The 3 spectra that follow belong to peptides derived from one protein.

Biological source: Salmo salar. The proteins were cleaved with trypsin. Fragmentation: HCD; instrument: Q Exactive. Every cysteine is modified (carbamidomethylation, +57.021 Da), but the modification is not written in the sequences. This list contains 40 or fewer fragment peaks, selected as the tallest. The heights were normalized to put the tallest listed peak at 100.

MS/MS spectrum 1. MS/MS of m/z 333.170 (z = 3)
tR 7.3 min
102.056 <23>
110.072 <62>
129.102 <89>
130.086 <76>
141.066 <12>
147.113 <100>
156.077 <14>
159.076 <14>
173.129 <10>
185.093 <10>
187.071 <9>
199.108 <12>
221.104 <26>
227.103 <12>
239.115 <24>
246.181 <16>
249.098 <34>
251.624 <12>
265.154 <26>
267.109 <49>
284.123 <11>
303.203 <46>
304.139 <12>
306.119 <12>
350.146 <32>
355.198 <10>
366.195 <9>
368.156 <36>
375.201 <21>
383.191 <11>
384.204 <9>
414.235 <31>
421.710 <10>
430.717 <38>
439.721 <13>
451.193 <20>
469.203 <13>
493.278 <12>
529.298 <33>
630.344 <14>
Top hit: TEHTPEGVK
Confidence in the match: 99%
Also possible: none
Assignments: [(147.113, "y1"), (246.181, "y2"), (303.203, "y3"), (529.298, "y5"), (265.154, "y5^2"), (630.344, "y6"), (384.204, "y7^2"), (368.156, "b3"), (469.203, "b4"), (129.102, "y1-18"), (130.086, "y1-17"), (414.235, "y4-18"), (375.201, "y7-18^2"), (439.721, "y8-18^2"), (350.146, "b3-18"), (451.193, "b4-18"), (159.076, "internal EG-28"), (187.071, "internal EG"), (199.108, "internal TP"), (221.104, "internal HT-18"), (227.103, "internal PE"), (239.115, "internal HT"), (249.098, "internal EH-18"), (267.109, "internal EH"), (284.123, "internal PEG"), (383.191, "internal PEGV"), (102.056, "immonium E"), (110.072, "immonium H")]

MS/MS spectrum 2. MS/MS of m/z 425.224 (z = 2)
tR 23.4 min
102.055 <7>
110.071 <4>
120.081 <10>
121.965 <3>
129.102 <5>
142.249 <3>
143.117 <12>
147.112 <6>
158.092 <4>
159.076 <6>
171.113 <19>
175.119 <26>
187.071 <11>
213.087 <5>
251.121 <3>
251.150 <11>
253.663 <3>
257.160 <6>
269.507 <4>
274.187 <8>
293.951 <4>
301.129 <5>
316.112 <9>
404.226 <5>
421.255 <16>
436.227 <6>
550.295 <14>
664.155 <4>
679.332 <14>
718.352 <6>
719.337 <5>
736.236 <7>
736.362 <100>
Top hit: IGEEFVR
Confidence in the match: 90%
Also possible: none
Assignments: [(175.119, "y1"), (274.187, "y2"), (421.255, "y3"), (550.295, "y4"), (736.362, "y6"), (171.113, "b2"), (158.092, "y1-17"), (257.160, "y2-17"), (404.226, "y3-17"), (718.352, "y6-18"), (719.337, "y6-17"), (143.117, "a2"), (159.076, "internal GE-28"), (187.071, "internal GE"), (316.112, "internal GEE"), (102.055, "immonium E"), (120.081, "immonium F")]

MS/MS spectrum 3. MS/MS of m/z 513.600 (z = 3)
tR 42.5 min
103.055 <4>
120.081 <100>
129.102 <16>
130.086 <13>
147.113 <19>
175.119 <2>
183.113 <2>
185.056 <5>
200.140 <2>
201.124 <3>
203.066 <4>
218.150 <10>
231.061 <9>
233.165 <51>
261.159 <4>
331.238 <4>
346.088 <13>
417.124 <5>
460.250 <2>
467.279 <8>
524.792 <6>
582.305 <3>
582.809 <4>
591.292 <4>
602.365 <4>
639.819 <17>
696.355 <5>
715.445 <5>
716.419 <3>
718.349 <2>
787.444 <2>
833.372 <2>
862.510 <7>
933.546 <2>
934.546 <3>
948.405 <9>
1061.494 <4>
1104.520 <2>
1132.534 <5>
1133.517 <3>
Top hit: FIDDDAFIRDIAK
Confidence in the match: 99%
Also possible: none
Assignments: [(147.113, "y1"), (218.150, "y2"), (602.365, "y5"), (715.445, "y6"), (862.510, "y7"), (933.546, "y8"), (467.279, "y8^2"), (524.792, "y9^2"), (582.305, "y10^2"), (639.819, "y11^2"), (696.355, "y12^2"), (261.159, "b2"), (129.102, "y1-18"), (130.086, "y1-17"), (200.140, "y2-18"), (201.124, "y2-17"), (233.165, "a2"), (203.066, "internal DD-28"), (231.061, "internal DD"), (346.088, "internal DDD"), (417.124, "internal DDDA"), (120.081, "immonium F"), (582.809, "y10^2 isotope")]

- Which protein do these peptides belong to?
  Alpha-1,4 glucan phosphorylase (pygma, B5DG55).

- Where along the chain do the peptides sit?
  TEHTPEGVK (207-215), IGEEFVR (508-514), FIDDDAFIRDIAK (525-537).

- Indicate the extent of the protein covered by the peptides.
  29 of 844 residues (3%).